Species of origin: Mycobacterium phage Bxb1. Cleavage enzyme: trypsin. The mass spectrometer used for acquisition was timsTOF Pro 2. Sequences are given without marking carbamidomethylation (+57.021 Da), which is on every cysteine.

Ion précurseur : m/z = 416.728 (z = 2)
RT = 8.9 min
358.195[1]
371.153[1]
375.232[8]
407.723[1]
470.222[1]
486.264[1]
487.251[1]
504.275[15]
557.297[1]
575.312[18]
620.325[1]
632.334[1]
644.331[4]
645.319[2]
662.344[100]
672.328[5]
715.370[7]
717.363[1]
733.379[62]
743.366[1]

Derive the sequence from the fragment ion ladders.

The neutral mass calculated from the precursor m/z 416.728 and charge 2+ is 831.441 Da.

Here is the y series, read from the C-terminus and starting from water plus a proton (19.018):
y ion 375.232: +356.214 = residues not identified by this step
y ion 504.275: +129.043 = E
y ion 575.312: +71.037 = A
y ion 662.344: +87.032 = S
y ion 733.379: +71.035 = A
Remainder from the last y ion to MH+: 99.07 = V

Together the steps give VASAE[356.214], with each open stretch written as its mass.

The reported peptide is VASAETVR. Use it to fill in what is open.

356.214 = TVR (calculated 356.217)
The peptide's calculated mass is 831.445 Da.

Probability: 0.99
Peak labels: 375.232 = y3; 504.275 = y4; 575.312 = y5; 662.344 = y6; 733.379 = y7; 486.264 = y4-H2O; 487.251 = y4-NH3; 557.297 = y5-H2O; 644.331 = y6-H2O; 645.319 = y6-NH3; 715.370 = y7-H2O; 407.723 = parent-H2O 2+